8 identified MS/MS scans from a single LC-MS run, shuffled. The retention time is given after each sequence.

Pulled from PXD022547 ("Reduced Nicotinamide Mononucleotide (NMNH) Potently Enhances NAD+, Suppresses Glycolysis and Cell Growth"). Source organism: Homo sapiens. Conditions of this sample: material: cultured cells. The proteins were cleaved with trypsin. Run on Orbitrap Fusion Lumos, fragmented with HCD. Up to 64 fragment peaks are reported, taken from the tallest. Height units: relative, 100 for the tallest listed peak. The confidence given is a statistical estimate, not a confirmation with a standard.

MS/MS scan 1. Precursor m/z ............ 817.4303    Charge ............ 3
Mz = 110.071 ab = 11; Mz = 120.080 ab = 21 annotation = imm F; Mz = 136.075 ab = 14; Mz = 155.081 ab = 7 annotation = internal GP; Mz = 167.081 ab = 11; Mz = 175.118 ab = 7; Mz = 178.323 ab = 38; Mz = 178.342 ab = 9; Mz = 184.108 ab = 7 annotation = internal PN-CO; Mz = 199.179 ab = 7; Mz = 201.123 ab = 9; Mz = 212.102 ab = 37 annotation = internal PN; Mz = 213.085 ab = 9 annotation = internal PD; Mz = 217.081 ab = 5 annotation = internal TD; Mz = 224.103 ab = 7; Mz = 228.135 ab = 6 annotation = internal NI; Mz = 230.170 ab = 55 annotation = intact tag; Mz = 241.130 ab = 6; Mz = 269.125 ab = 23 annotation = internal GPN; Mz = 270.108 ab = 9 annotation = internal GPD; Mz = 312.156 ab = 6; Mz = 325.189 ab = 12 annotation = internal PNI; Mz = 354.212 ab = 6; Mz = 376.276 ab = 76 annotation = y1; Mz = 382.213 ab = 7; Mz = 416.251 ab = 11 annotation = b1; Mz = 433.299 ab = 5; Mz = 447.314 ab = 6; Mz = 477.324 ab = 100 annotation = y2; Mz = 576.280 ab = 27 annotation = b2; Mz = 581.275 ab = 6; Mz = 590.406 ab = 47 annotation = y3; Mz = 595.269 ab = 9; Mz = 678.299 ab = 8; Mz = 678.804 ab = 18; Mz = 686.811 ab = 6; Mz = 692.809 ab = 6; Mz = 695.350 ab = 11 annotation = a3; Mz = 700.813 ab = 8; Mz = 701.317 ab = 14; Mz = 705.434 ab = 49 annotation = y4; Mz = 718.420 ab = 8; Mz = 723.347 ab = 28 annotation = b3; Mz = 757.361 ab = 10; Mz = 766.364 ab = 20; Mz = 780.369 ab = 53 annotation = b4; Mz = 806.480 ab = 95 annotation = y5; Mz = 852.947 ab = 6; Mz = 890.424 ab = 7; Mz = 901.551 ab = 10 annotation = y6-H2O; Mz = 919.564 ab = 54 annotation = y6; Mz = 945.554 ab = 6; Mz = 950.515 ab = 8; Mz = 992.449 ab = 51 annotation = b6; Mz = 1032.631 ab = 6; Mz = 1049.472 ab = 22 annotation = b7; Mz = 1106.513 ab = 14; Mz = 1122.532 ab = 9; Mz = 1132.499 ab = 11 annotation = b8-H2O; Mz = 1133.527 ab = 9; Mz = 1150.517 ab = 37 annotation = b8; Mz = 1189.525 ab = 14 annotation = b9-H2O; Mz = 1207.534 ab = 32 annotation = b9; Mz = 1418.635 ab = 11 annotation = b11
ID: (tmt)-WC(cam)FGPDGTGPNILTDITK(tmt)
Reliability: 0.99
Runners-up: none found
Eluted at 97.1 min

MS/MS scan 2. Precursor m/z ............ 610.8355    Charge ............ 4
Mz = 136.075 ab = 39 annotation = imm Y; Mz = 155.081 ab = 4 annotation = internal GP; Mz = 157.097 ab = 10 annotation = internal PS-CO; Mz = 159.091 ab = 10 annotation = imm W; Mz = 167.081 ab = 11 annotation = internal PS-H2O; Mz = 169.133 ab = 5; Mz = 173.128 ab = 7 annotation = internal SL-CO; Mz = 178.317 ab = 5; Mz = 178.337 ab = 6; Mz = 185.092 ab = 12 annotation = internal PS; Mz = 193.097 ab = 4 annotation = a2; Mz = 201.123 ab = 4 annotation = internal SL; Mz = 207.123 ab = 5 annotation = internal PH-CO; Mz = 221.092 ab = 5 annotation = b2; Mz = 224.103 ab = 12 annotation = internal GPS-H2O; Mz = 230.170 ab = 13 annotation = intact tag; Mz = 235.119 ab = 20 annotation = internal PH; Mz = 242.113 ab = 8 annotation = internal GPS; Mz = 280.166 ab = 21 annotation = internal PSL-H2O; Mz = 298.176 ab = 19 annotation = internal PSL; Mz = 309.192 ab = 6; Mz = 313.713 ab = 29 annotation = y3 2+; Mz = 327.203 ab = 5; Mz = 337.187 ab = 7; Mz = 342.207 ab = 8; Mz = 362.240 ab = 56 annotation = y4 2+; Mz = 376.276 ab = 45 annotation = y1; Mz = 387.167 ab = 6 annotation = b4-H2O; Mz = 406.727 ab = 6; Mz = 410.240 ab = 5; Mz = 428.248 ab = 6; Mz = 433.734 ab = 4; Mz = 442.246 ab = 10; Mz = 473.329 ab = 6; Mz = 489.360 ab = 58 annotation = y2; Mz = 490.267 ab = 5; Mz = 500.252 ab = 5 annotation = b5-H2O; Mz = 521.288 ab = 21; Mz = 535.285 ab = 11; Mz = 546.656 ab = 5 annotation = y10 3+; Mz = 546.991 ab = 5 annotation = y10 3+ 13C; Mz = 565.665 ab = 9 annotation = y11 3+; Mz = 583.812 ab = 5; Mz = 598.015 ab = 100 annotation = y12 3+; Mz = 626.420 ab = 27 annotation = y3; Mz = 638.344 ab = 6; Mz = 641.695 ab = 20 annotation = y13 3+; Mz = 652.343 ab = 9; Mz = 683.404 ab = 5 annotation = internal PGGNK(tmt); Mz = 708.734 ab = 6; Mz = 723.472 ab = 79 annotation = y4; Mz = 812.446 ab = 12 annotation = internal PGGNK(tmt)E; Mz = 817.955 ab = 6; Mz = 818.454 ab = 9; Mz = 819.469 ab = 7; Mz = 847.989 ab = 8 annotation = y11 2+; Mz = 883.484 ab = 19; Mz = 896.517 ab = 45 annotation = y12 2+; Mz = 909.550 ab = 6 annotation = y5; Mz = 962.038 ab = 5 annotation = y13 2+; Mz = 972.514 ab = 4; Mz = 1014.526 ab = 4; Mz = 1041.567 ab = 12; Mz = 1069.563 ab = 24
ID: YGPSLMPGGNK(tmt)EAWPHIK(tmt)
Reliability: 0.99
Runners-up: none found
Eluted at 55.2 min

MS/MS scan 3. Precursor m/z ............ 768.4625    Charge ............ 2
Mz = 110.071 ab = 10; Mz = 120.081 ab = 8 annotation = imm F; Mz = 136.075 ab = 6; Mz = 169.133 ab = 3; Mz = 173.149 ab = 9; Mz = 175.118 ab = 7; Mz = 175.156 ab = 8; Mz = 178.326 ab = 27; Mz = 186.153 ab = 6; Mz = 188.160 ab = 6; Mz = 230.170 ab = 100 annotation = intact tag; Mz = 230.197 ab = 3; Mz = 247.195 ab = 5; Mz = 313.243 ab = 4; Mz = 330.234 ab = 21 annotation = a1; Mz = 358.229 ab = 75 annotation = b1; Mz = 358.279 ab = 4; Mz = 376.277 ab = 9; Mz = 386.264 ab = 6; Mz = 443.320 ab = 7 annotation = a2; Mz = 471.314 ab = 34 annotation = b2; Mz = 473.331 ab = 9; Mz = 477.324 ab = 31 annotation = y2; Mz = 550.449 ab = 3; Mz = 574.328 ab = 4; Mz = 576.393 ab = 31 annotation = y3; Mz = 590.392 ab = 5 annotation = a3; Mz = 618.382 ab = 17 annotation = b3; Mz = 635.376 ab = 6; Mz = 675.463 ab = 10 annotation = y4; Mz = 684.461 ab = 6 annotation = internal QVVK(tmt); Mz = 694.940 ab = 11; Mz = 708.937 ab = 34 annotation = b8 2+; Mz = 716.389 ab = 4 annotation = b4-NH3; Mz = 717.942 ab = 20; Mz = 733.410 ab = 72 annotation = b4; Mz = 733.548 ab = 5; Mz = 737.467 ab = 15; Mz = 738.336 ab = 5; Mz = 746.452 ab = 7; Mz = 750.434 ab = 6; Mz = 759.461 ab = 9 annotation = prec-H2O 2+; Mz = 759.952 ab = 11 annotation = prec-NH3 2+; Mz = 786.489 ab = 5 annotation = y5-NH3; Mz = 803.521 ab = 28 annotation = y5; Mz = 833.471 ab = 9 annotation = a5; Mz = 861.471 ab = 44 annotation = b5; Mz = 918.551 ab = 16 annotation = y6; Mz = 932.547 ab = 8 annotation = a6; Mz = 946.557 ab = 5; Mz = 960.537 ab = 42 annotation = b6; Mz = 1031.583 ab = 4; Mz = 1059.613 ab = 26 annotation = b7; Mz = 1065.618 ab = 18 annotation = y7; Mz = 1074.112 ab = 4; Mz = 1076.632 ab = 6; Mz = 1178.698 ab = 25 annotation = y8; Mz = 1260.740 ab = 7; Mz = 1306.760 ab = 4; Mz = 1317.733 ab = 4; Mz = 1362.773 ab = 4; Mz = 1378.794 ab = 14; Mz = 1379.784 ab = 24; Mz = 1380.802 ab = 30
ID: (tmt)-QLFDQVVK(tmt)T
Reliability: 0.99
Runners-up: none found
Eluted at 62.5 min

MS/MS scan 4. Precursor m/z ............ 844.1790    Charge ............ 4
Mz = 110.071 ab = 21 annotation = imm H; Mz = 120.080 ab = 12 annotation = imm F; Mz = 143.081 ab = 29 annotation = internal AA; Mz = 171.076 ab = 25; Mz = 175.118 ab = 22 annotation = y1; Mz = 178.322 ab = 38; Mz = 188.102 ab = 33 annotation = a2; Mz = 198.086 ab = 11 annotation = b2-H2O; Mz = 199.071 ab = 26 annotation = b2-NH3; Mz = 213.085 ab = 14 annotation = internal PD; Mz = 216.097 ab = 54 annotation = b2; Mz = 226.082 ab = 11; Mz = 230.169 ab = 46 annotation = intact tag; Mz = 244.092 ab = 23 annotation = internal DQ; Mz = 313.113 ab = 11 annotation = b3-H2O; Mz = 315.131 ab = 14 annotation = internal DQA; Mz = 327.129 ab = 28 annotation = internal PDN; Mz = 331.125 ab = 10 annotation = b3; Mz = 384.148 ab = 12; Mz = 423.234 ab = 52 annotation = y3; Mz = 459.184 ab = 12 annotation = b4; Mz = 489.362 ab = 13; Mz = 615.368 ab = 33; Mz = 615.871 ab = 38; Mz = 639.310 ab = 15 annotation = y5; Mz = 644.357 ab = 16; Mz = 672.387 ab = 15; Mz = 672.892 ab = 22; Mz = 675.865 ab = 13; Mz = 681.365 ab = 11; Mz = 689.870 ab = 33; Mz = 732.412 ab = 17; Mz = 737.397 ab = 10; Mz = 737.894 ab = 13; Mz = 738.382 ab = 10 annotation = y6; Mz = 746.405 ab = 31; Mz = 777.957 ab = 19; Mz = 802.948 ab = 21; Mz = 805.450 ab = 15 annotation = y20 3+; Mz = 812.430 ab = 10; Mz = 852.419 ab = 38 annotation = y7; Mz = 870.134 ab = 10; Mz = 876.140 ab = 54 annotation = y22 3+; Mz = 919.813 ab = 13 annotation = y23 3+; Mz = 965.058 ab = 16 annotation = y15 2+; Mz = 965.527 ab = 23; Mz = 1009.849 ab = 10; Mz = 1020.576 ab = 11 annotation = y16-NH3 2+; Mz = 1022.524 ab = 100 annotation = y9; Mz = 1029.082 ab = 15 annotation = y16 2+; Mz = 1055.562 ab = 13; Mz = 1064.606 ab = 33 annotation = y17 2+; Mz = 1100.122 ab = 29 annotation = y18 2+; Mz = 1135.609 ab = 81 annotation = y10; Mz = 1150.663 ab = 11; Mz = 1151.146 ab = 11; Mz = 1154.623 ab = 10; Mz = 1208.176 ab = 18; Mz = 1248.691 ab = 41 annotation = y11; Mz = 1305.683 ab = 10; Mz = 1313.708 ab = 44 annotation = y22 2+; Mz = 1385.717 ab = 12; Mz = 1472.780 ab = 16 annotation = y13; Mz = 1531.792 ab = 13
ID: NTDQASMPDNTAAQK(tmt)VSHLLGINVTDFTR
Reliability: 0.99
Runners-up: none found
Eluted at 85.2 min

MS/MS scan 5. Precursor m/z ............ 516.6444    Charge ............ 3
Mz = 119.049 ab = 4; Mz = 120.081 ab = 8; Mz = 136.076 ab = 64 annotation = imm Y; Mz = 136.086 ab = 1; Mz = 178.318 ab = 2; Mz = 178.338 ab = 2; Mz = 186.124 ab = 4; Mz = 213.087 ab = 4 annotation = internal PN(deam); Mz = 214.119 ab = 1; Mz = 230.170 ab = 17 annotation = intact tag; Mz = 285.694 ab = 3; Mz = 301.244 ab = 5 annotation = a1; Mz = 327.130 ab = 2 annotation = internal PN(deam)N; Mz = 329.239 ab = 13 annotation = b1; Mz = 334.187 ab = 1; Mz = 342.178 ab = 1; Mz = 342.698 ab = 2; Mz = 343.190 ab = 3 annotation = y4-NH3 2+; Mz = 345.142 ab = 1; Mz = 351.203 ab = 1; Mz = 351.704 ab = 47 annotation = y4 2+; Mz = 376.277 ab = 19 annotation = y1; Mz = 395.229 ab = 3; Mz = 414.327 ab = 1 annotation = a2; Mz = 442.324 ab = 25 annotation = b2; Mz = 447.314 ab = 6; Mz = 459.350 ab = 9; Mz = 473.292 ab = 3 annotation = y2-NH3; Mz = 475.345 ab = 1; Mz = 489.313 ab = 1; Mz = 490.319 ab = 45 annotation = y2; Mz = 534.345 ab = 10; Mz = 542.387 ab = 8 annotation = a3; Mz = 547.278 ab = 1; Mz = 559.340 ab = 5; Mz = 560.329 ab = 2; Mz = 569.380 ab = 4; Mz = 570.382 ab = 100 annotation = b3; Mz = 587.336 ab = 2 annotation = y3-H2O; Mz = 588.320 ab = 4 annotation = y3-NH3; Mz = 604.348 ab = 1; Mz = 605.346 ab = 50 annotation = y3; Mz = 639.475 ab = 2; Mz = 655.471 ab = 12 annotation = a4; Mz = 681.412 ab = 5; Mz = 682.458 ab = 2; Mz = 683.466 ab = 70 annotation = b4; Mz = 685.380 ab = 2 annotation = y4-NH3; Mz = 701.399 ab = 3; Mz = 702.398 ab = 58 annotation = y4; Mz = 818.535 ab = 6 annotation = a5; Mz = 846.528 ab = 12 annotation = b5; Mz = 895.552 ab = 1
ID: (tmt)-VLQLYPN(deam)NK(tmt)
Reliability: 0.99
Runners-up: none found
Eluted at 62.3 min

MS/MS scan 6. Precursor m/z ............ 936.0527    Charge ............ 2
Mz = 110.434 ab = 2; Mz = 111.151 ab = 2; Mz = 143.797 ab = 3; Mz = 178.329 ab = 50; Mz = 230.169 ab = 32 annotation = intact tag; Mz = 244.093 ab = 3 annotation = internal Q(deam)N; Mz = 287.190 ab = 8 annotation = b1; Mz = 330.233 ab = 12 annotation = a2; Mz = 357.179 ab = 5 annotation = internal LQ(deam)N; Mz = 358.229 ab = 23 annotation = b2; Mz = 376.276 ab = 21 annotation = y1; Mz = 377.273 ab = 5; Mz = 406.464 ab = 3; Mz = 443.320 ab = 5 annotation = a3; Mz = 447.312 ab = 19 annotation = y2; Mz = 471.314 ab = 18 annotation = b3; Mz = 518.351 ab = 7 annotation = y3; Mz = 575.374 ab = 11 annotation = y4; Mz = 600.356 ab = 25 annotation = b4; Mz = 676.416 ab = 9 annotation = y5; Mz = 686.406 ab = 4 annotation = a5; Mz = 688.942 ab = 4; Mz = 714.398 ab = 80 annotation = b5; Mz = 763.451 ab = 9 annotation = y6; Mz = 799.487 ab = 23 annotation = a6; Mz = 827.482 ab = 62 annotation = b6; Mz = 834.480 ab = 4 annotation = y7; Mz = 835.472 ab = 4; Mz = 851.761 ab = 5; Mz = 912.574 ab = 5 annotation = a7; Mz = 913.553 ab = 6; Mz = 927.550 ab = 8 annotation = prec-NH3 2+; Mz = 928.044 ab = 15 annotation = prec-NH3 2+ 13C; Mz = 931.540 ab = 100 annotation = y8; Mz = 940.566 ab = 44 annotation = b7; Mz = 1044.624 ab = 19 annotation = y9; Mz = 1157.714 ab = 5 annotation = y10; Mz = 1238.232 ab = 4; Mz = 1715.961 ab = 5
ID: (tmt)-GALQ(deam)NIIPASTGAAK(tmt)
Reliability: 0.95
Runners-up: (tmt)-GALQN(deam)IIPASTGAAK(tmt), probability 0.05
Localization is not certain.
Eluted at 64.0 min

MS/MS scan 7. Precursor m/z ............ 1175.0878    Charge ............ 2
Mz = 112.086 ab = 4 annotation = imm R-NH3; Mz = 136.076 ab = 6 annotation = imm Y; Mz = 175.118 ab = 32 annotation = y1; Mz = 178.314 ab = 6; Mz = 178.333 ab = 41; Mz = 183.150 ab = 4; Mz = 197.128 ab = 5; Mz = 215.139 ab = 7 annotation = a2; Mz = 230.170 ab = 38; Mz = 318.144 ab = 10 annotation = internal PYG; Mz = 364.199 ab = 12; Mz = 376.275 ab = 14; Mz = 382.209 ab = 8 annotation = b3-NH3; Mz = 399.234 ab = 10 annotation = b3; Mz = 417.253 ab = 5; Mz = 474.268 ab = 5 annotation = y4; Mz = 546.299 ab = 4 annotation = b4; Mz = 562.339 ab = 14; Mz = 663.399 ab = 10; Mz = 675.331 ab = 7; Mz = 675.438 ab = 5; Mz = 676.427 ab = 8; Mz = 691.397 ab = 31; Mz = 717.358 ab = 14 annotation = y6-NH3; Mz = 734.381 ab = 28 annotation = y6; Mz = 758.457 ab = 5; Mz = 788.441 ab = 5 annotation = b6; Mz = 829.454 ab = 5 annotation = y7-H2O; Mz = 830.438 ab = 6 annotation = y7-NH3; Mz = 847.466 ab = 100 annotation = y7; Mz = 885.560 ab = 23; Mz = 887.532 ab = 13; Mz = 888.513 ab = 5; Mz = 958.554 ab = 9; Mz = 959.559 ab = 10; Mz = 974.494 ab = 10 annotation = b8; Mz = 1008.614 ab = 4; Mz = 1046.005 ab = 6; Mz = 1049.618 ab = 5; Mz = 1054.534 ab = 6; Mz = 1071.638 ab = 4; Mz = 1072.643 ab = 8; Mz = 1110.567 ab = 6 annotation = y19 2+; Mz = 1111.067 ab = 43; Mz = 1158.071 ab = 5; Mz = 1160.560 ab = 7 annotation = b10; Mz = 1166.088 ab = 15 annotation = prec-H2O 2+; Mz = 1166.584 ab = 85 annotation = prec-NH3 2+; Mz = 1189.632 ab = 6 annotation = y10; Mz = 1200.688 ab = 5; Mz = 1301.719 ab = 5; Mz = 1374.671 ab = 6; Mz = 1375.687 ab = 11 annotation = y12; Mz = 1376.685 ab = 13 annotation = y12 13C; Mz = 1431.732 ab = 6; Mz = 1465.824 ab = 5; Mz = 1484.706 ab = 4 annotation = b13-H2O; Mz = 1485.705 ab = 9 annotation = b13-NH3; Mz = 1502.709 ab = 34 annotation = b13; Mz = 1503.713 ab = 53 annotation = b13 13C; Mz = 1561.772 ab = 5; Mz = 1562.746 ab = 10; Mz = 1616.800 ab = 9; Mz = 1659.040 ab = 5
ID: ELRFEIGEGENLDLPYGLER
Reliability: 0.99
Runners-up: none found
Eluted at 80.4 min

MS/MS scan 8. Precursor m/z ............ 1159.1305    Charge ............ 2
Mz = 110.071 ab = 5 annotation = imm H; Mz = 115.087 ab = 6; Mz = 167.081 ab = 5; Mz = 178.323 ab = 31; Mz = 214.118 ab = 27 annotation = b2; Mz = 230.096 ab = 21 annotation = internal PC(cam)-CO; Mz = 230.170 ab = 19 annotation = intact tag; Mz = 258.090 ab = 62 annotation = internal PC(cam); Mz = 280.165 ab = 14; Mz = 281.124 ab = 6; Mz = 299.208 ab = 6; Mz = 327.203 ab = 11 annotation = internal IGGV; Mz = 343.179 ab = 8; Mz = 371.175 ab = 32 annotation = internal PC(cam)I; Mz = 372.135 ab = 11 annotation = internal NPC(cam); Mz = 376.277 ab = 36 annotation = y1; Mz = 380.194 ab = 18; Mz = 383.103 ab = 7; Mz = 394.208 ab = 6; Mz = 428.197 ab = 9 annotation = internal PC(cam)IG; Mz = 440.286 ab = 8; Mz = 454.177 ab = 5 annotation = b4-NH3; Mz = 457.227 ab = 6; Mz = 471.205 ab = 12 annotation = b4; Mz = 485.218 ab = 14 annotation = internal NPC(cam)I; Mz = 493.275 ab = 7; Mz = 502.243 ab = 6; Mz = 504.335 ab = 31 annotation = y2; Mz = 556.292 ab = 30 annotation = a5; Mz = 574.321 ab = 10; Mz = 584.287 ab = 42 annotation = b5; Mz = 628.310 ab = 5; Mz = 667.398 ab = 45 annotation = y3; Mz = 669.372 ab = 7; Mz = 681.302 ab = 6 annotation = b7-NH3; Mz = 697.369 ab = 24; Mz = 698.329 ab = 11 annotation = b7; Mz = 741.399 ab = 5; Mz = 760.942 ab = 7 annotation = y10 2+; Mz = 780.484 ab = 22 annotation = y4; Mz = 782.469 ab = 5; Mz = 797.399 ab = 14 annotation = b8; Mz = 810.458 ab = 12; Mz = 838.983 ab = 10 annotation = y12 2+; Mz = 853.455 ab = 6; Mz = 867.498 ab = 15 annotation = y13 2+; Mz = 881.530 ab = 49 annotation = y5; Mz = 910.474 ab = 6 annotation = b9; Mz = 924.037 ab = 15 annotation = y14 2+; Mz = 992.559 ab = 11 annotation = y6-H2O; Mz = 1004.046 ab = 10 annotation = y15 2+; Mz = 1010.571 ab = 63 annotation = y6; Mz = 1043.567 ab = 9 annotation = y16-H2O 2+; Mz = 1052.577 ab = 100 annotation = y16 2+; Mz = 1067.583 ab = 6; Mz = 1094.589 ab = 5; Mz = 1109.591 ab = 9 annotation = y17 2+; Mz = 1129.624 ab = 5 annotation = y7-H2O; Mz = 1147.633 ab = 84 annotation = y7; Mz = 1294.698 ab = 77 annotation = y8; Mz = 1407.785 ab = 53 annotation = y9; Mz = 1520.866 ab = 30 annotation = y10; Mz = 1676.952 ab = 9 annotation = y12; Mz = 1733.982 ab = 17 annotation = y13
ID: VNPC(cam)IGGVILFHETLYQK(tmt)
Reliability: 0.99
Runners-up: none found
Eluted at 72.8 min